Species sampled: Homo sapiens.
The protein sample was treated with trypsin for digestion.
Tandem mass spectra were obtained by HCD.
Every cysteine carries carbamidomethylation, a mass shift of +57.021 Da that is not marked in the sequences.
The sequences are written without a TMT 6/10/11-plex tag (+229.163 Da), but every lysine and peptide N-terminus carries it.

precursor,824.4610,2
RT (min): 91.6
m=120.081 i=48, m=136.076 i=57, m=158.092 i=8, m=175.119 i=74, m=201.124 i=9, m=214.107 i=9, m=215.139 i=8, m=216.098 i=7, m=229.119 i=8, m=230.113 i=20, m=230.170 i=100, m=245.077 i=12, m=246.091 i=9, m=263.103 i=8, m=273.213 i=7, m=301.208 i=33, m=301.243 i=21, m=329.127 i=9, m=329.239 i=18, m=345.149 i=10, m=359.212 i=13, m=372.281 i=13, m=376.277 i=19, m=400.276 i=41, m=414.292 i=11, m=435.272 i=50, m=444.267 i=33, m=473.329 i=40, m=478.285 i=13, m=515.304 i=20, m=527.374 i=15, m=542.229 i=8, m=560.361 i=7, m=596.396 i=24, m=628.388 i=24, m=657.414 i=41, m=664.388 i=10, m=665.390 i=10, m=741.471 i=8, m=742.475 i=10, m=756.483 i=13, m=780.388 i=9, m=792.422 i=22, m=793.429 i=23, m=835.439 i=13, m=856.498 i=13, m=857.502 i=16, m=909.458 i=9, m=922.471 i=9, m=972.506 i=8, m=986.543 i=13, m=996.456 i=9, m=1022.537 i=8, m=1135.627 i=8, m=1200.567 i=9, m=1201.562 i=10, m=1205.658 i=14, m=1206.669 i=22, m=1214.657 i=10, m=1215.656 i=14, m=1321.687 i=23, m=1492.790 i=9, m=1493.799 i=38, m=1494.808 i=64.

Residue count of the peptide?
12 residues long.

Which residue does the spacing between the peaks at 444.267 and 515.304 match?
The observed gap, 71.037, agrees with the residue mass of alanine (A), 71.037.

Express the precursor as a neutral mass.
1646.907 Da, which is the difference m/z − 1.00728 multiplied by 2.

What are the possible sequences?
VDALIDEIDFLR [99%]

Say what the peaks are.
120.081 [immonium F] | 158.092 [y1-NH3] | 175.119 [y1] | 230.170 [tag ion] | 301.243 [a1] | 329.239 [b1] | 435.272 [y3] | 444.267 [b2] | 515.304 [b3] | 628.388 [b4] | 741.471 [b5] | 792.422 [y6] | 856.498 [b6]

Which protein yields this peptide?
Keratin, type II cytoskeletal 3 (KRT3, P12035), residues 325 to 336.

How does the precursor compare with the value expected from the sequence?
Theoretical m/z 824.4614; mass error -0.5 ppm.

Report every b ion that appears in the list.
b1, b2, b3, b4, b5 and b6.